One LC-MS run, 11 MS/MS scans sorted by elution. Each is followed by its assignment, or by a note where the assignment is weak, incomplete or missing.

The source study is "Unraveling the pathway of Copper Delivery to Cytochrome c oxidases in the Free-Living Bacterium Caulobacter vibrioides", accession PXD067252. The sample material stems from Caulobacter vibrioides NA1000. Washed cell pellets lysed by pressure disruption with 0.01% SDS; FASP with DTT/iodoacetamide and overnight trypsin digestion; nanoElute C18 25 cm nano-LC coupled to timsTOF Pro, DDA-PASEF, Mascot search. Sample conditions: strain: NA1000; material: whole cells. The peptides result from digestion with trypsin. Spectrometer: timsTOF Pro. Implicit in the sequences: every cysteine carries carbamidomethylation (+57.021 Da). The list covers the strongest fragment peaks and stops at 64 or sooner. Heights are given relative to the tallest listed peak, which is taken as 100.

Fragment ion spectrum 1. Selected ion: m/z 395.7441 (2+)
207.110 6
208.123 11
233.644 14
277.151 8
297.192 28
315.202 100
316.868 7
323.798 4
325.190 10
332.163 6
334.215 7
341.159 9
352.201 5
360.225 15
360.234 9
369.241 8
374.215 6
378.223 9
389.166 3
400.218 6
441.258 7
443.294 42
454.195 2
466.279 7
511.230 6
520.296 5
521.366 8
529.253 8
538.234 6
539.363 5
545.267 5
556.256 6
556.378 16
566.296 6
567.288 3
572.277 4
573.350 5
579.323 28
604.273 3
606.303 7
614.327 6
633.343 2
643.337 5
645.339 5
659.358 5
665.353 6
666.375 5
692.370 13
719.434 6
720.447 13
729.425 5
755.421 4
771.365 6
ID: AYLKPAK, almost certain, 99%
Modifications: none
Monoisotopic mass: 789.4749 Da
Share of listed intensity explained: 42%
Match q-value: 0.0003
Protein match: Fructose-1,6-bisphosphate aldolase (CCNA_03360, A0A0H3CBD8)
Ions assigned: 315.202 [y(3)]; 443.294 [y(4)]; 297.192 [y(3)-18]; 556.378 [y(5)]; 360.225 [y(6)(2+)]; 719.434 [y(6)]; 207.110 [a(2)]; 539.363 [y(5)-17]; 573.350 [b(5)]

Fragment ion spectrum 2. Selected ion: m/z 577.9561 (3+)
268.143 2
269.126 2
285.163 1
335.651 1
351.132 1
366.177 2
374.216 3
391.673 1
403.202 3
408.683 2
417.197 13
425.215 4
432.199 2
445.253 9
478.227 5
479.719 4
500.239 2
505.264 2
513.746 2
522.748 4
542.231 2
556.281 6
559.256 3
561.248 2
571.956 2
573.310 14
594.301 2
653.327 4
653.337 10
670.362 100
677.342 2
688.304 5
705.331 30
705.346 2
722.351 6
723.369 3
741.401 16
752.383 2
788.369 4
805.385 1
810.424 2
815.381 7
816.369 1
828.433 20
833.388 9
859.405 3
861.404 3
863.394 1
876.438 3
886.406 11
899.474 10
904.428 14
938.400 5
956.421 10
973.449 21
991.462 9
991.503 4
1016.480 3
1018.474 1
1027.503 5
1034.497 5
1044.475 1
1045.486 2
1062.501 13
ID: QRYEQQASAPQAQAR, almost certain, 99%
Modifications: none
Monoisotopic mass: 1730.8448 Da
Share of listed intensity explained: 80%
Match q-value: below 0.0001
Protein match: Cell division protein FtsZ (ftsZ, B8H080)
Ions assigned: 670.362 [y(6)]; 705.331 [b(5)]; 973.449 [b(8)-18]; 828.433 [y(8)]; 741.401 [y(7)]; 904.428 [b(7)]; 573.310 [y(5)]; 417.197 [b(6)(2+)]; 1062.501 [b(9)]; 886.406 [b(7)-18]; 653.337 [y(6)-17]; 899.474 [y(9)]; 991.462 [b(8)]; 445.253 [y(4)]; 833.388 [b(6)]; 815.381 [b(6)-18]; 556.281 [y(5)-17]; 1034.497 [a(9)]; 688.304 [b(5)-17]; 522.748 [b(9)-18(2+)]; 425.215 [internal PQAQ]; 559.256 [b(4)-18]; 374.216 [y(3)]; 876.438 [a(7)]; 408.683 [b(6)-17(2+)]; 1045.486 [b(9)-17]; 268.143 [b(2)-17]; 571.956 [prec-18(3+)]; 810.424 [y(8)-18]; 505.264 [y(10)-18(2+)]; 285.163 [b(2)]; 816.369 [b(6)-17]; 1044.475 [b(9)-18]

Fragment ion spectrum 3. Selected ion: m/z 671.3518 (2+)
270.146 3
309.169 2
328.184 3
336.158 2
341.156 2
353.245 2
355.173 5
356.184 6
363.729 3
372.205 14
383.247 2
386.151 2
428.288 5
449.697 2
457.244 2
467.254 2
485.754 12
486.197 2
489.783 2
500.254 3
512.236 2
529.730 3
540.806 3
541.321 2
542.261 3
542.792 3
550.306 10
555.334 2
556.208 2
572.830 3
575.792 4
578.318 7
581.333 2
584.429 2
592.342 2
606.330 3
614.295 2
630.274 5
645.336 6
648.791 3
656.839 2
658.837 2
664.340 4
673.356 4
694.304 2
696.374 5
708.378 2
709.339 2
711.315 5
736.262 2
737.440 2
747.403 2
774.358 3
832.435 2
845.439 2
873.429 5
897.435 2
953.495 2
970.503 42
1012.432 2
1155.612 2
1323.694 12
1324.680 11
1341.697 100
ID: WGKPVECGPALK, highly likely, 90%
Modifications: only the fixed ones
Monoisotopic mass: 1340.6911 Da
Share of listed intensity explained: 57%
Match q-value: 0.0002
Protein match: Ferritin-like superfamily protein (CCNA_03593, A0A0H3CDI1)
Ions assigned: 1341.697 [prec]; 970.503 [y(9)]; 372.205 [b(3)]; 485.754 [y(9)(2+)]; 550.306 [b(5)-18]; 578.318 [y(11)(2+)]; 645.336 [y(6)]; 355.173 [b(3)-17]; 428.288 [y(4)]; 540.806 [y(10)-18(2+)]; 1155.612 [y(11)]; 386.151 [internal CGPA]

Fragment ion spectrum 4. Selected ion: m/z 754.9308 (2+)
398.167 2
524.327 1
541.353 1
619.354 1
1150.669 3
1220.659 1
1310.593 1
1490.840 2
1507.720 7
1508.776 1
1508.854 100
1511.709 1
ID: GLTSPGGADLVPLRR, about even, 60% or none of these, about even, 40%
Ions assigned: 1508.854 [prec]; 1150.669 [y(11)]; 1220.659 [y(12)-17]; 524.327 [y(4)-17]; 541.353 [y(4)]; 619.354 [y(12)(2+)]

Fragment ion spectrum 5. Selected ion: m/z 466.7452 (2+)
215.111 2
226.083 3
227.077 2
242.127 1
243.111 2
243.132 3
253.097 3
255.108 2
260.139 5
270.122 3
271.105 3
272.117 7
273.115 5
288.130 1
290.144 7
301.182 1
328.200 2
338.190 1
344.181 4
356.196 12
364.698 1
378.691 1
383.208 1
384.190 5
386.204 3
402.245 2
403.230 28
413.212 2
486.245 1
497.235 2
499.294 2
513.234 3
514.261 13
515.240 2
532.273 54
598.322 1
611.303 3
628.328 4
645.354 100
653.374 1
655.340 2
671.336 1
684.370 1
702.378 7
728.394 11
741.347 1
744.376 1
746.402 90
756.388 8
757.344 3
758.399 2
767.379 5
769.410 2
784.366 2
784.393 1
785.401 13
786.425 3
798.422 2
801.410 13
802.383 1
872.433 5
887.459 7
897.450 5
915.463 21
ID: WTLELDR, almost certain, 99%
Modifications: none
Monoisotopic mass: 931.4763 Da
Share of listed intensity explained: 66%
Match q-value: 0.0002
Protein match: Energy-dependent translational throttle protein EttA (ettA, A0A0H3CA59)
Ions assigned: 645.354 [y(5)]; 746.402 [y(6)]; 532.273 [y(4)]; 403.230 [y(3)]; 514.261 [y(4)-18]; 728.394 [y(6)-18]; 290.144 [y(2)]; 260.139 [a(2)]; 273.115 [y(2)-17]; 628.328 [y(5)-17]; 344.181 [internal TLE]; 243.132 [internal LE]; 270.122 [b(2)-18]; 386.204 [y(3)-17]; 515.240 [y(4)-17]; 364.698 [y(6)-18(2+)]; 288.130 [b(2)]; 383.208 [b(3)-18]

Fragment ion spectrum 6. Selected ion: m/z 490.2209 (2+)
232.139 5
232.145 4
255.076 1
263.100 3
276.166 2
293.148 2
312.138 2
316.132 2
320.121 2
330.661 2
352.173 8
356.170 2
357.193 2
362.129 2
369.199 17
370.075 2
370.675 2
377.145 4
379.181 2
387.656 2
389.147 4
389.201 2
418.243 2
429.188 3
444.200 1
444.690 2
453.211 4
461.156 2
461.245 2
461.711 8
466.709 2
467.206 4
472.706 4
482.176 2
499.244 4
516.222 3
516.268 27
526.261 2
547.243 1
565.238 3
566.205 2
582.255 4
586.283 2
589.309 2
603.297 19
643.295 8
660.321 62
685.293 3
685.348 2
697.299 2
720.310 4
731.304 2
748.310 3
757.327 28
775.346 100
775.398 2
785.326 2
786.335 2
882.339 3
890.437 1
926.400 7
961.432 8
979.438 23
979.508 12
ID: FGDGPMEAR, more likely than not, 70% or none of these, less likely, 30%
Ions assigned: 775.346 [y(7)]; 660.321 [y(6)]; 757.327 [y(7)-18]; 979.438 [prec]; 603.297 [y(5)]; 643.295 [y(6)-17]; 377.145 [b(4)]; 330.661 [y(6)(2+)]; 293.148 [y(5)-18(2+)]; 320.121 [b(3)]; 357.193 [y(3)-18]

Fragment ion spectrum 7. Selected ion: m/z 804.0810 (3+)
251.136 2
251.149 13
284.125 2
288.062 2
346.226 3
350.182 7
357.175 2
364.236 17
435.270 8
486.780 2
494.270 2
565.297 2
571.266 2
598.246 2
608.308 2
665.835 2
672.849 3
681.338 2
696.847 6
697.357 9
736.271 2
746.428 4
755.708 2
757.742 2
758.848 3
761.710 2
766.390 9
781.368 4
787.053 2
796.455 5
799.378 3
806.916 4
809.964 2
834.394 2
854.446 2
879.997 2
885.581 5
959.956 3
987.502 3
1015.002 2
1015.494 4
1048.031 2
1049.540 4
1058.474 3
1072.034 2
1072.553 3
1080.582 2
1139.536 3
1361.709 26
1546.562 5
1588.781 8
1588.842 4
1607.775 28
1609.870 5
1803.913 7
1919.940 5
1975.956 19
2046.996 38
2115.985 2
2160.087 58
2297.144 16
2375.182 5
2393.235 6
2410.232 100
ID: LHLAGDVDIDPDKFEREELAK, highly likely, 90%
Modifications: none
Monoisotopic mass: 2409.2176 Da
Share of listed intensity explained: 66%
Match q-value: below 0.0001
Protein match: Peptidyl-dipeptidase DCP (CCNA_03816, A0A0H3CG38)
Ions assigned: 2410.232 [prec]; 2160.087 [y(19)]; 2046.996 [y(18)]; 1361.709 [y(11)]; 1975.956 [y(17)]; 364.236 [b(3)]; 2297.144 [y(20)]; 251.149 [b(2)]; 766.390 [y(20)(3+)]; 435.270 [b(4)]; 1803.913 [y(15)]; 1015.494 [y(18)-17(2+)]; 1049.540 [b(10)]; 672.849 [y(11)-17(2+)]; 346.226 [b(3)-18]; 959.956 [y(16)(2+)]; 357.175 [internal LAGD]; 1072.034 [y(19)-17(2+)]; 1015.002 [y(18)-18(2+)]

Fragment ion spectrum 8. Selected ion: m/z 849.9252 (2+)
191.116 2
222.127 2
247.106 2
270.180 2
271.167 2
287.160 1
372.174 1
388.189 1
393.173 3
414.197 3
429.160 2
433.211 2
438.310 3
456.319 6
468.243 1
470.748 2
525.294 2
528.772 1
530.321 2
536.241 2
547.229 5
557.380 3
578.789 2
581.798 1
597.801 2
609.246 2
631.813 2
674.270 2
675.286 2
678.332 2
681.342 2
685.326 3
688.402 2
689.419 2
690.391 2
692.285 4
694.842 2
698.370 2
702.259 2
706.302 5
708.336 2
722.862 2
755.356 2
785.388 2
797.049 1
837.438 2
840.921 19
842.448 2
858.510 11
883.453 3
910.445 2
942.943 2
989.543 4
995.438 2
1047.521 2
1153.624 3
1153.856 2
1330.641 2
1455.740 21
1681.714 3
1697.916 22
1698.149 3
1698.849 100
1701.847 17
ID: EKSSDYMGLMTPVLK, highly likely, 90%
Modifications: none
Monoisotopic mass: 1697.8368 Da
Share of listed intensity explained: 18%
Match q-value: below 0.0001
Protein match: 3-methylmercaptopropionyl-CoA dehydrogenase (CCNA_00078, A0A0H3C3Q3)
Ions assigned: 840.921 [prec-18(2+)]; 858.510 [y(8)]; 456.319 [y(4)]; 547.229 [b(5)]; 692.285 [b(6)-18]; 989.543 [y(9)]; 414.197 [b(4)-18]; 688.402 [y(6)]; 785.388 [y(14)(2+)]

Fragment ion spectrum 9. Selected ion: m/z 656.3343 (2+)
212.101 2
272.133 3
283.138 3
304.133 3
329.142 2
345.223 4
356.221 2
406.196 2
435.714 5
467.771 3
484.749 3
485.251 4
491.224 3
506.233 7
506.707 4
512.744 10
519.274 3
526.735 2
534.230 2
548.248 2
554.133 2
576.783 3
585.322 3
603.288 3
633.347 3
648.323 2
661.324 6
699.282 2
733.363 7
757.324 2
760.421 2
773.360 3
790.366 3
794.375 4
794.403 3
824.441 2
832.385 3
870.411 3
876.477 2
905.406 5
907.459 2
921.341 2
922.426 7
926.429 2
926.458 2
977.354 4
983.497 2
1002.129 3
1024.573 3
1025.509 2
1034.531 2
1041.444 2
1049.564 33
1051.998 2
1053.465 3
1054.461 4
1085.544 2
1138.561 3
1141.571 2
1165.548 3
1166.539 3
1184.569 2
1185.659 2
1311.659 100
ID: FDDRFLEELK, almost certain, 99%
Modifications: none
Monoisotopic mass: 1310.6507 Da
Share of listed intensity explained: 49%
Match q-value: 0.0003
Protein match: DNA primase (dnaG, A0A0H3CCD7)
Ions assigned: 1311.659 [prec]; 1049.564 [y(8)]; 506.233 [a(4)]; 905.406 [b(7)-18]; 794.375 [b(6)]; 1165.548 [b(9)]; 467.771 [y(7)(2+)]; 526.735 [b(8)(2+)]; 534.230 [b(4)]; 760.421 [y(6)-18]

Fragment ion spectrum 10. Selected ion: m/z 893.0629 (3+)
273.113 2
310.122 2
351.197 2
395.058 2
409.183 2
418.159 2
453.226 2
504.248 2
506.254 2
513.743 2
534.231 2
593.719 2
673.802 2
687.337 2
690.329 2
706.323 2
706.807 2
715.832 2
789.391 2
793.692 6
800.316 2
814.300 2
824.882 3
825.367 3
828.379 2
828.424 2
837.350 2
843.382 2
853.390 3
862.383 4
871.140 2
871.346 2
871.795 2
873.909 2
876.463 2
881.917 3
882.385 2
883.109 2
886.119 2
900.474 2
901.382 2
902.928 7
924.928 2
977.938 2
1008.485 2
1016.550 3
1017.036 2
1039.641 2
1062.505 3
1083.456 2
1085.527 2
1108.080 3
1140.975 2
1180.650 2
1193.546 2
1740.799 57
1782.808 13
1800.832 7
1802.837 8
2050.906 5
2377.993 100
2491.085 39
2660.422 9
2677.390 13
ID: SVLPDDSDAEEVDLMAHYWSQNR, highly likely, 90%
Modifications: none
Monoisotopic mass: 2676.1762 Da
Share of listed intensity explained: 44%
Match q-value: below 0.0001
Protein match: Uncharacterized protein (CCNA_00861, A0A0H3C5R9)
Ions assigned: 2377.993 [y(20)]; 2491.085 [y(21)]; 2050.906 [y(17)]; 853.390 [y(6)]; 824.882 [y(13)(2+)]; 1083.456 [y(18)(2+)]; 504.248 [y(4)]; 924.928 [y(15)(2+)]; 1140.975 [y(19)(2+)]; 690.329 [y(5)]; 453.226 [internal LMAH]; 882.385 [b(9)-18]

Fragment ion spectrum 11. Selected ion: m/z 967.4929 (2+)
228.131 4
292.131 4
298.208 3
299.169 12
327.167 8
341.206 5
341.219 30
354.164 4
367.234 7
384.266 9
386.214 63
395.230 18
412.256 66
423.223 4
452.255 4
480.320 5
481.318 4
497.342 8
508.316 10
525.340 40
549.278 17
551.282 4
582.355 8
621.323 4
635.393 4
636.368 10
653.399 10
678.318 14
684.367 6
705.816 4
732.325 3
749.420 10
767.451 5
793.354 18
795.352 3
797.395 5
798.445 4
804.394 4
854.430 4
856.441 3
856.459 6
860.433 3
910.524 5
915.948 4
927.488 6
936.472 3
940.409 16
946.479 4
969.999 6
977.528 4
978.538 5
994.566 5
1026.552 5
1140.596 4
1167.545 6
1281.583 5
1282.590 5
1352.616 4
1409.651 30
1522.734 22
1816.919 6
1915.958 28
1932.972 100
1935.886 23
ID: LNLAIGANNLFDEYPNR, almost certain, 99%
Modifications: none
Monoisotopic mass: 1932.9694 Da
Share of listed intensity explained: 60%
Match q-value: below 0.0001
Protein match: TonB-dependent outer membrane receptor (CCNA_01738, A0A0H3C848)
Ions assigned: 412.256 [b(4)]; 386.214 [y(3)]; 525.340 [b(5)]; 341.219 [b(3)]; 1409.651 [y(12)]; 1522.734 [y(13)]; 793.354 [y(6)]; 395.230 [b(4)-17]; 549.278 [y(4)]; 940.409 [y(7)]; 678.318 [y(5)]; 299.169 [internal NLA]; 636.368 [b(7)-17]; 508.316 [b(5)-17]; 749.420 [b(8)-18]; 653.399 [b(7)]; 582.355 [b(6)]; 497.342 [a(5)]; 1167.545 [y(9)]; 1282.590 [y(10)+i]; 1281.583 [y(10)]; 767.451 [b(8)]; 797.395 [y(14)(2+)]; 994.566 [b(10)]; 1352.616 [y(11)]; 228.131 [b(2)]; 635.393 [b(7)-18]; 977.528 [b(10)-17]